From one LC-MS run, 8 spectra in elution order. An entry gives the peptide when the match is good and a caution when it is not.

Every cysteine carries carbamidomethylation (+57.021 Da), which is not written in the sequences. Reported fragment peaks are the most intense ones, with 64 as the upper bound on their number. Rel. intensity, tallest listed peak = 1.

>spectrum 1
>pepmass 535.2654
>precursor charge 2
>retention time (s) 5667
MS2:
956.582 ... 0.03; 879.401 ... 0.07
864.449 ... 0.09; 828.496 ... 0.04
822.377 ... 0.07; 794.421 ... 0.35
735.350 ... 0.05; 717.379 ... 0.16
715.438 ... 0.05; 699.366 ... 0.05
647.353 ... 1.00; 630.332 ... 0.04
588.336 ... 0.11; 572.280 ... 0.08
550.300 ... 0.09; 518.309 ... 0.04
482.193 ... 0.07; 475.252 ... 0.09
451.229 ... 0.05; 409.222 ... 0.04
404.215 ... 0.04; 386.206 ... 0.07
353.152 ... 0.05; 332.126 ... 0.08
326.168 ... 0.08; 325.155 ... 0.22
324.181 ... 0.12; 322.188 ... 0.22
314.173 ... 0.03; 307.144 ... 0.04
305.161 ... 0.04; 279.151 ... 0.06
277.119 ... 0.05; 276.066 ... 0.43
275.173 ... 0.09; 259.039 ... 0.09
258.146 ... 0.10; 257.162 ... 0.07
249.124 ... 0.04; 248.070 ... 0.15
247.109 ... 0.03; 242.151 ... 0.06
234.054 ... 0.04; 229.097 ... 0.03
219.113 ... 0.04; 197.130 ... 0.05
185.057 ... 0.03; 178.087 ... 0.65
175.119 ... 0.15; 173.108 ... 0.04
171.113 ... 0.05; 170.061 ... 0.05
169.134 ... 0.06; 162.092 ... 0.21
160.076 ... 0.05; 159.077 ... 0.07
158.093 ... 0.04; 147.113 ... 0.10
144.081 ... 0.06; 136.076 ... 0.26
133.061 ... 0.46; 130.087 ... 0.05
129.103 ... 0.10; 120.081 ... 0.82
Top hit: [Acetyl]-YFELAEQK (prob. 85%)
Mods: acetylation on the N-terminus; Residues the ladder does not order: none
Fragment ions:
147.11: y1
275.17: y2
404.22: y3
475.25: y4
588.34: y5
717.38: y6
864.45: y7
353.15: b2
482.19: b3
129.10: y1-H2O
130.09: y1-NH3
257.16: y2-H2O
258.15: y2-NH3
386.21: y3-H2O
699.37: y6-H2O
178.09: a1
325.16: a2
314.17: int ELA
120.08: imm F
136.08: imm Y

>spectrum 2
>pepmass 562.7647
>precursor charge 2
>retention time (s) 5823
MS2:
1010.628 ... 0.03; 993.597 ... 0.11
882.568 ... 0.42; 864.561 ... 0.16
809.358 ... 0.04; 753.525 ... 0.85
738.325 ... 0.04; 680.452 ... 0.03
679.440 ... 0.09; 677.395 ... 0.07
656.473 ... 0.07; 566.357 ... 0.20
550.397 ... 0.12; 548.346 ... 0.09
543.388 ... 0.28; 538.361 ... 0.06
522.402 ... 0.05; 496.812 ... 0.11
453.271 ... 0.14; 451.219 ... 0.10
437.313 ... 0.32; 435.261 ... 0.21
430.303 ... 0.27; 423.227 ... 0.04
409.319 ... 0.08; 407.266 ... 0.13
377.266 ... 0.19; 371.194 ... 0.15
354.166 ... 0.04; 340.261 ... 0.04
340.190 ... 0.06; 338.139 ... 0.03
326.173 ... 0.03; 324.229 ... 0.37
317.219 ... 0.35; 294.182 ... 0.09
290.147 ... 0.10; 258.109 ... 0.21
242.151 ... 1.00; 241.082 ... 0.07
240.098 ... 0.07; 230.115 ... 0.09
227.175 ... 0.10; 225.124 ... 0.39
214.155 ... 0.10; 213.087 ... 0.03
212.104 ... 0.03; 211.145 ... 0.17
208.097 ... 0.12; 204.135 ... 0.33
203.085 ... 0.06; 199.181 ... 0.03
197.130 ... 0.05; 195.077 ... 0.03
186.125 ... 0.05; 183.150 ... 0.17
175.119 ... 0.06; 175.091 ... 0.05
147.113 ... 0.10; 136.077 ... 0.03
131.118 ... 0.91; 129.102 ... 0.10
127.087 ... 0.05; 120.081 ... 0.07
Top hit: AMLAFWN[Deamidated]DR (prob. 45%)
Fragment ions:
175.12: y1
290.15: y2
738.33: y5
809.36: y6
203.09: b2
175.09: a2
120.08: imm F

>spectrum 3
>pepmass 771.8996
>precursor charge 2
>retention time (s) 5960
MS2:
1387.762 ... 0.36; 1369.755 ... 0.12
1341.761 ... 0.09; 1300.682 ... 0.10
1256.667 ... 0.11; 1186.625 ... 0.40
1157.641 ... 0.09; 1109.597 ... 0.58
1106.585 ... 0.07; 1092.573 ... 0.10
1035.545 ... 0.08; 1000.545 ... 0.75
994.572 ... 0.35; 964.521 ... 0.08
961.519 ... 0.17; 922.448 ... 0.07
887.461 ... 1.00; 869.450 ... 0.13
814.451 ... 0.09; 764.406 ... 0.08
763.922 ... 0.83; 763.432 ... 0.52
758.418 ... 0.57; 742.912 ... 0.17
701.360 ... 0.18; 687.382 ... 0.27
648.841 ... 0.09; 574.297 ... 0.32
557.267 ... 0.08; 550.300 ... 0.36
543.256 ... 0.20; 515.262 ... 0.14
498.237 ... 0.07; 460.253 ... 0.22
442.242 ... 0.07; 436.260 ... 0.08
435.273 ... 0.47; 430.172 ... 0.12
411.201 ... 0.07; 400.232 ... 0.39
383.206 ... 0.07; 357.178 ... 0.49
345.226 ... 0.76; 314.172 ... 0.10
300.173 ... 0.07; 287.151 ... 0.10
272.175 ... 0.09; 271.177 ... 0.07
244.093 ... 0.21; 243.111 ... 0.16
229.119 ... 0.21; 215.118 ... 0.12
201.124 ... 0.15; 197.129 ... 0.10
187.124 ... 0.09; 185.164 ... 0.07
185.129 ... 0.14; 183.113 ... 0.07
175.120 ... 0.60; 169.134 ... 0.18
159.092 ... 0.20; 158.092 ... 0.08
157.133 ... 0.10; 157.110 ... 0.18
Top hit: LDQWLEAINN[Deamidated]GLR (prob. 99%)
Mods: deamidation on N10; Residues the ladder does not order: L1-D2, G11-L12
Fragment ions:
175.12: y1
345.23: y3
460.25: y4
574.30: y5
687.38: y6
758.42: y7
887.46: y8
1000.55: y9
1186.63: y10
229.12: b2
357.18: b3
543.26: b4
157.11: y1-H2O
158.09: y1-NH3
271.18: y2-NH3
442.24: y4-H2O
557.27: y5-NH3
869.45: y8-H2O
648.84: y11-H2O 2+
201.12: a2
515.26: a4
157.13: int AI-CO
185.13: int AI
244.09: int DQ
272.18: int WL-CO
300.17: int WL
314.17: int LEA
430.17: int DQW
159.09: imm W

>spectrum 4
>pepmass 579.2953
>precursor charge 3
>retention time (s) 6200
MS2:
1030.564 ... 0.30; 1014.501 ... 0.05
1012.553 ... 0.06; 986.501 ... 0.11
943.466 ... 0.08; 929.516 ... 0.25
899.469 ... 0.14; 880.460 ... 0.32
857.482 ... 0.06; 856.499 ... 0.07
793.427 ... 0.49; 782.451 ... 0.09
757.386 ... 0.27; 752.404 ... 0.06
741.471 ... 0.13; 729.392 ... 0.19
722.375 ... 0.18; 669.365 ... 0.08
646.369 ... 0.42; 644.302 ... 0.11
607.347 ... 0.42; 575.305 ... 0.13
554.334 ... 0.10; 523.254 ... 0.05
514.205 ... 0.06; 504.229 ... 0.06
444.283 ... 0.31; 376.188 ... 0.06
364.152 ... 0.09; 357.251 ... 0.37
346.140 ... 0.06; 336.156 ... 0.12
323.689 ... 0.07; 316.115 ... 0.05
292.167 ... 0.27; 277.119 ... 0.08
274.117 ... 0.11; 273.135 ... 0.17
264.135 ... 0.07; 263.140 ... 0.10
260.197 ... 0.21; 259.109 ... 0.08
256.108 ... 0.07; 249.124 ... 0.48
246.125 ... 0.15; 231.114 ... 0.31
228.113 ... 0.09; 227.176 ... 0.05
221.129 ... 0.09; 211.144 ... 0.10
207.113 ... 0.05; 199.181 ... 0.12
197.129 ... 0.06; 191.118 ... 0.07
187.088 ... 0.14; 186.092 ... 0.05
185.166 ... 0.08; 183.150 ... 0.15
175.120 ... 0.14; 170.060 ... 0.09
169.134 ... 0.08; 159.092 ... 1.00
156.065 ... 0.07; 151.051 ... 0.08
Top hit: GIDRDSLWAFAN[Deamidated]EIK (prob. 60%)
Fragment ions:
260.20: y2
575.31: y5
722.38: y6
644.30: b6
757.39: b7
943.47: b8
1014.50: b9
729.39: a7
986.50: a9
316.12: int AN[Deamidated]E
159.09: imm W

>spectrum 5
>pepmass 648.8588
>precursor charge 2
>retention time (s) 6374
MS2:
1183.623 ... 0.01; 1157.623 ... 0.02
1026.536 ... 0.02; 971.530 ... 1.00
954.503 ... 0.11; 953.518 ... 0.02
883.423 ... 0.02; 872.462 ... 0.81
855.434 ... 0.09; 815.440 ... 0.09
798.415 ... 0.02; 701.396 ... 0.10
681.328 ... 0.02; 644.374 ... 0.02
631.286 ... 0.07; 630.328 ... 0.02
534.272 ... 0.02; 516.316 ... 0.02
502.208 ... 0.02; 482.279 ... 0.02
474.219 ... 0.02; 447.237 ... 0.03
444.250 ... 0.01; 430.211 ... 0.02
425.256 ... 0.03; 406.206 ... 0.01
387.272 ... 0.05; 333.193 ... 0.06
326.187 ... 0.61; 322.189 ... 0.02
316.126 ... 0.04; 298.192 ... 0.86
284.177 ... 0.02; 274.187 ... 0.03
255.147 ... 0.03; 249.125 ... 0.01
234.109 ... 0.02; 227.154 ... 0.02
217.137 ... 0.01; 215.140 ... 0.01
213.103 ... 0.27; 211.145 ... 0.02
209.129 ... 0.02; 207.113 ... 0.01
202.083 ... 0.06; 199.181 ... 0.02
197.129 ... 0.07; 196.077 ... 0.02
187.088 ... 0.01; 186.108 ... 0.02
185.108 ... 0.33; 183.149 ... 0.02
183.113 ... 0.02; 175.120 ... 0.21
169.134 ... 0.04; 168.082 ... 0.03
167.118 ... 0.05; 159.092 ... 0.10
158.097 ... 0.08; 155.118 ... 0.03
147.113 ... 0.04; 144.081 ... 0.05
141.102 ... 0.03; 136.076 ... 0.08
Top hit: [Delta:H(2)C(2)]-LWVGNGQEIVR (prob. 70%)
Fragment ions:
175.12: y1
274.19: y2
387.27: y3
516.32: y4
644.37: y5
701.40: y6
815.44: y7
872.46: y8
971.53: y9
326.19: b2
425.26: b3
482.28: b4
798.42: y7-NH3
855.43: y8-NH3
953.52: y9-H2O
954.50: y9-NH3
298.19: a2
159.09: imm W

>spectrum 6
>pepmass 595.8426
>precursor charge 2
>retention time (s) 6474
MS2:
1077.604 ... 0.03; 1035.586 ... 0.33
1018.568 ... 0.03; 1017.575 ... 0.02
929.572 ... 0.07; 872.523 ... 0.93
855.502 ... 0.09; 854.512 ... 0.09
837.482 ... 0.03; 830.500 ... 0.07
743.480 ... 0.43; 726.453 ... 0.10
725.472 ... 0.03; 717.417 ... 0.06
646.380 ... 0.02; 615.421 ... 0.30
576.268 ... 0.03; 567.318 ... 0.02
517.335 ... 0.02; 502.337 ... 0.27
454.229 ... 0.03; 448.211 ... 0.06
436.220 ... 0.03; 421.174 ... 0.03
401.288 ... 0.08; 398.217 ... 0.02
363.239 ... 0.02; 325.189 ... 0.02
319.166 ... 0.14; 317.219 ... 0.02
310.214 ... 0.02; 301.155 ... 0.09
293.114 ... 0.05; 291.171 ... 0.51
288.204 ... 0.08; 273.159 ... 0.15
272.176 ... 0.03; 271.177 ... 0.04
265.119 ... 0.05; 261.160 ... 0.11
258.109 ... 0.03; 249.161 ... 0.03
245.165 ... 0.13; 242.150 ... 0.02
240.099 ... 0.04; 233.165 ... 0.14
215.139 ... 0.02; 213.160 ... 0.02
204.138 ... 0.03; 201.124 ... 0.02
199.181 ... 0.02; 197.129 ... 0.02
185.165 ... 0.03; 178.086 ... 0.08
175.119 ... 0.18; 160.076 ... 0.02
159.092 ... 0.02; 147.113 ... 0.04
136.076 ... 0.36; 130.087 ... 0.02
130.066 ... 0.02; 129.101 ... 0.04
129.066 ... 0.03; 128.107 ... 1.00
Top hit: [Acetyl]-LYEQLTILR (prob. 80%)
Fragment ions:
175.12: y1
288.20: y2
401.29: y3
502.34: y4
615.42: y5
743.48: y6
872.52: y7
1035.59: y8
319.17: b2
448.21: b3
576.27: b4
271.18: y2-NH3
725.47: y6-H2O
726.45: y6-NH3
363.24: y6-H2O 2+
854.51: y7-H2O
855.50: y7-NH3
1017.58: y8-H2O
1018.57: y8-NH3
301.16: b2-H2O
128.11: a1
291.17: a2
197.13: int LT-H2O
215.14: int LT
240.10: int EQ-H2O
242.15: int QL
258.11: int EQ
265.12: int YE-CO
293.11: int YE
421.17: int YEQ
136.08: imm Y

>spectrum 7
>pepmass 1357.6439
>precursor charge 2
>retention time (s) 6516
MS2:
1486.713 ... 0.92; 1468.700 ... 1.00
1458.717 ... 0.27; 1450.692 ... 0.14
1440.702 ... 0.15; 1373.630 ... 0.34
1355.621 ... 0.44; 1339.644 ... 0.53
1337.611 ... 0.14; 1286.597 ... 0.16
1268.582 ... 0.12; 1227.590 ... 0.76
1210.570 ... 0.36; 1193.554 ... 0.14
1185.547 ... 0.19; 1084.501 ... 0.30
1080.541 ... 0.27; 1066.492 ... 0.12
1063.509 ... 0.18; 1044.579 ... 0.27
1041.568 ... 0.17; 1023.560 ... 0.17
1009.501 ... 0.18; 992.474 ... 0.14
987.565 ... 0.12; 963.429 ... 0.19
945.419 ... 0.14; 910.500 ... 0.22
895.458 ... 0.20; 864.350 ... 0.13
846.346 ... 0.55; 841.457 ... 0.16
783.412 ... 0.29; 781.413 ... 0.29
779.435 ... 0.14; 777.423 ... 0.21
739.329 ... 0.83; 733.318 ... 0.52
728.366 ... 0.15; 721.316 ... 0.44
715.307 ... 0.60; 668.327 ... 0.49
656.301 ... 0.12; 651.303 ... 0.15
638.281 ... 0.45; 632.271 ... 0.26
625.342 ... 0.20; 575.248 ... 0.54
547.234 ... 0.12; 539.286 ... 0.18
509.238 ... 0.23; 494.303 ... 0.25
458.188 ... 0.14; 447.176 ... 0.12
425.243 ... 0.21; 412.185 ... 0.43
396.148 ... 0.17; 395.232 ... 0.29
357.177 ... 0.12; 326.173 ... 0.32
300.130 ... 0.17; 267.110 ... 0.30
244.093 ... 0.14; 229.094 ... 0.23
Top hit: HEELETPTFTTSIPIDVNELNNAE isolated at M+1 (prob. 85%)
Mods: none; Organism: Bombyx mori; Residues the ladder does not order: H1-E2, E3-L4, P7-F9, P14-E24
Fragment ions:
1227.59: y11
267.11: b2
509.24: b4
638.28: b5
739.33: b6
1084.50: b9
1185.55: b10
1286.60: b11
1373.63: b12
1486.71: b13
1210.57: y11-NH3
721.32: b6-H2O
1066.49: b9-H2O
1268.58: b11-H2O
1355.62: b12-H2O
1468.70: b13-H2O
1458.72: a13
300.13: int NNA
326.17: int PID
357.18: int NEL
425.24: int PIDV
458.19: int DVNE
539.29: int PIDVN
668.33: int PIDVNE

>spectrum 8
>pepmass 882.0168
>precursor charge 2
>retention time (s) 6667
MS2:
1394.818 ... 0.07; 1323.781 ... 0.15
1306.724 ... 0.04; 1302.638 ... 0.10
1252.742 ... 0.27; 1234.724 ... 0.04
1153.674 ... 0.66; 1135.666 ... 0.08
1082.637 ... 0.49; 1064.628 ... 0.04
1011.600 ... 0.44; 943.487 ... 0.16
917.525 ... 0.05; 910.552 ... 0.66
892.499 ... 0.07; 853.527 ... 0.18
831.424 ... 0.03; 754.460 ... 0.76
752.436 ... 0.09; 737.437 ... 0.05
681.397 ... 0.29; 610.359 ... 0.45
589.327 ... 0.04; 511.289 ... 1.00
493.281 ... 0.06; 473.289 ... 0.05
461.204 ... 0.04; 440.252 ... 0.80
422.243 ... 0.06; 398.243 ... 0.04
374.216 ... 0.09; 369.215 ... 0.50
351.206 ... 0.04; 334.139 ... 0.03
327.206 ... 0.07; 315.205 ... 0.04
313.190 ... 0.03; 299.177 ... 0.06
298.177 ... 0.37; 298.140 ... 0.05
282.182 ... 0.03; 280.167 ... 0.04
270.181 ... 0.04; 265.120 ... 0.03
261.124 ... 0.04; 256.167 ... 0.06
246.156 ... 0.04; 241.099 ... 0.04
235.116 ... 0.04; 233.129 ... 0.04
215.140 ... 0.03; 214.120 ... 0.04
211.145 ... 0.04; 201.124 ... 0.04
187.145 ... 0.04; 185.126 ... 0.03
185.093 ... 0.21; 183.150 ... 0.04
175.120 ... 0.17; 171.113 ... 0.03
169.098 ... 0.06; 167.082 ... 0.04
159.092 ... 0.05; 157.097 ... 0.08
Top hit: [Acetyl]-AALAAAVAATGVPALVQAR (prob. 85%)
Mods: acetylation on the N-terminus; Residues the ladder does not order: A1-A2, P13-L15
Fragment ions:
175.12: y1
246.16: y2
374.22: y3
473.29: y4
754.46: y7
853.53: y8
910.55: y9
1011.60: y10
1082.64: y11
1153.67: y12
1252.74: y13
1323.78: y14
1394.82: y15
185.09: b2
298.18: b3
369.22: b4
440.25: b5
511.29: b6
610.36: b7
681.40: b8
752.44: b9
737.44: y7-NH3
1064.63: y11-H2O
1135.67: y12-H2O
1234.72: y13-H2O
167.08: b2-H2O
280.17: b3-H2O
351.21: b4-H2O
422.24: b5-H2O
493.28: b6-H2O
892.50: b11-H2O
157.10: a2
270.18: a3
169.10: int PA
171.11: int AV
214.12: int AAA
256.17: int ALA
282.18: int PAL
313.19: int AAAV
327.21: int ALAA

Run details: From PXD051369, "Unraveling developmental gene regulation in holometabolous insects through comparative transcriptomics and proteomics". Organism of origin: Bombyx mori. Sample conditions: material: whole animal; time: pupa, day 3 post-pupation; stage: pupa. Protein digestion was performed with trypsin. Spectra were recorded on Orbitrap Exploris 480 using HCD fragmentation.